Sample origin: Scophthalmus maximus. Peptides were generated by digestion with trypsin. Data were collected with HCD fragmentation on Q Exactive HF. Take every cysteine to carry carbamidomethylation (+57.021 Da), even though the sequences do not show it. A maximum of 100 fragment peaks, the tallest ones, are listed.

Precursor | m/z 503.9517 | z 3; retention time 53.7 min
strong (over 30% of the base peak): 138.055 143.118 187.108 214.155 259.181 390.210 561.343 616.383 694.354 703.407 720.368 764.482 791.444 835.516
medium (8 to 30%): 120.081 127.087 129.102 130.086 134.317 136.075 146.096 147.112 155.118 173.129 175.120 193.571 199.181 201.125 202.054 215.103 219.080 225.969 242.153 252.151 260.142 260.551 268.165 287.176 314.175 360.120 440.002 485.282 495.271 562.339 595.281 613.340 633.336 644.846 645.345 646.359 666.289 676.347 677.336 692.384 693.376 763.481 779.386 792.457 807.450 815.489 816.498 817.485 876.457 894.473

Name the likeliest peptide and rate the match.
AEGHLSVLSLLSQR
Chance of being right: 0.99

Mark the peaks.
175.120 -> y1 | 390.210 -> y3 | 252.151 -> y4^2+ | 616.383 -> y5 | 703.407 -> y6 | 816.498 -> y7 | 595.281 -> b6 | 694.354 -> b7 | 807.450 -> b8 | 894.473 -> b9 | 485.282 -> y4-H2O | 676.347 -> b7-H2O | 876.457 -> b9-H2O | 495.271 -> b10-H2O^2+

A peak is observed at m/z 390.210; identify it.
The ion at m/z 390.210 is y3, corresponding to the last 3 residues (SQR), charge 1+.

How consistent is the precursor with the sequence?
A theoretical m/z of 503.9510 puts the error at +1.4 ppm.

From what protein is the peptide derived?
Solute carrier family 2, facilitated glucose transporter member 5 (SMAX5B_014706, A0A2U9BZ50), residues 274 to 287 (shared; other genes: 1).

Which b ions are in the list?
b6, b7, b8 and b9.